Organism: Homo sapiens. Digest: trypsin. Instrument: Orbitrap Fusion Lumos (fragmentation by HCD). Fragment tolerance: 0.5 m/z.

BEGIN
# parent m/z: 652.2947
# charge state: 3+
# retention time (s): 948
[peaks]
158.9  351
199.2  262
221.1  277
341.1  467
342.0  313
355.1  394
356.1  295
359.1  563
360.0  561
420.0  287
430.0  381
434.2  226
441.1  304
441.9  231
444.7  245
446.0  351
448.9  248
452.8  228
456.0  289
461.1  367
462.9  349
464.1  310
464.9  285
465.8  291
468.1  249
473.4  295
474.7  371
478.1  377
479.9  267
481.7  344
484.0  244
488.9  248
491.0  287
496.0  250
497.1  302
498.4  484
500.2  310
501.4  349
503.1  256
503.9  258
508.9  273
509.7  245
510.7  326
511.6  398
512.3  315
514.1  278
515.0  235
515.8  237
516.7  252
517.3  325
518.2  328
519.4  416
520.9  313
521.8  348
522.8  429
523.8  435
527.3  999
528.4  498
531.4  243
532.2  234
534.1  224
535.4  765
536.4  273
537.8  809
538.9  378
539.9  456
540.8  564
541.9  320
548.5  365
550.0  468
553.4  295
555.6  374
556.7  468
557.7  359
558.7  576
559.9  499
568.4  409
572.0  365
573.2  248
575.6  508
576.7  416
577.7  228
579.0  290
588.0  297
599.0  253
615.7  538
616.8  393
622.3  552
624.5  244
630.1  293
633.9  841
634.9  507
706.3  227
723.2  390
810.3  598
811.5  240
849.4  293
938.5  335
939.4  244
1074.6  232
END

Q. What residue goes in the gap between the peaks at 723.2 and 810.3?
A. A gap of 87.1 fits serine (S), residue mass 87.0.

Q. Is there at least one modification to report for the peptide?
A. Yes. To be listed: carbamidomethylation on C7.

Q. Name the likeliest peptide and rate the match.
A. EQTRPSC(cam)SAGASTSTAMGR (99%)

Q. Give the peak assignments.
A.
b3: 359.1
y4: 434.2
y9++: 441.1
y5: 535.4
y5 13C: 536.4
b10++: 537.8
y6: 622.3
y7-NH3: 706.3
y7: 723.2
y8: 810.3
y8 13C: 811.5
y17++: 849.4
y10: 938.5
y10 13C: 939.4
b10: 1074.6

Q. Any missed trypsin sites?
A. None were missed.

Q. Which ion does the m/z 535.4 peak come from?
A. Peak m/z 535.4 -> y5: the last 5 residues (TAMGR), charge 1+.

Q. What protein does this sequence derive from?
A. Pyrin and HIN domain-containing protein 1 (PYHIN1, Q6K0P9), residues 157 to 175.